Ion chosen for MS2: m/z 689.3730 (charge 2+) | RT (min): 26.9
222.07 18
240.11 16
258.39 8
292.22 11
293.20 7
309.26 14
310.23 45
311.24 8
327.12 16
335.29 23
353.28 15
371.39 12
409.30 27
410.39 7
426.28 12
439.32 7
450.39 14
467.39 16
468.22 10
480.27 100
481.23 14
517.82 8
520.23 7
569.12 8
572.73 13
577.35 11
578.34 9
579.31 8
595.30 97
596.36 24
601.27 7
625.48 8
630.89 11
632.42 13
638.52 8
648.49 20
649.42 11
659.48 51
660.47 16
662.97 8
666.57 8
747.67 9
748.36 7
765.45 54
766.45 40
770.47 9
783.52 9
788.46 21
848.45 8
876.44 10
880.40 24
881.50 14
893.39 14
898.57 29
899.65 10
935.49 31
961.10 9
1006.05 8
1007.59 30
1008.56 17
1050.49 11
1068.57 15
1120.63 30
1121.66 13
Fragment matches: 310.23 y(2), 409.30 y(3), 480.27 y(4), 595.30 y(5), 666.57 y(6), 765.45 y(7), 893.39 y(8), 1007.59 y(9), 1120.63 y(10), 371.39 b(3), 783.52 b(7), 898.57 b(8), 1068.57 b(10), 292.22 y(2)-H2O, 577.35 y(5)-H2O, 748.36 y(7)-NH3, 876.44 y(8)-NH3, 240.11 b(2)-H2O, 353.28 b(3)-H2O, 467.39 b(4)-H2O, 880.40 b(8)-H2O, 410.39 y(3) M+1, 481.23 y(4) M+1, 899.65 b(8) M+1, 1008.56 y(9) M+1, 1121.66 y(10) M+1
First choice: EKLNQVAN(+0.98)AVYK (0.99)
Elemental formula: C61H100N16O20
Theoretical neutral mass: 1376.7300 Da
Error: +1.1 ppm
Bond coverage: 9 of 11
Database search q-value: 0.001

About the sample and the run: The sample analysed here came from Sus scrofa domesticus. Conditions of this sample: strain: Pietrain; material: epididymal spermatozoa; health: mature fertile; fraction: gel band 15; extract: SDS extraction, SDS-PAGE in-gel tryptic digest. The peptides result from digestion with trypsin. Mass spectrometer LTQ Orbitrap Velos, fragmentation CID. Fragment m/z values are accurate only to about 0.5.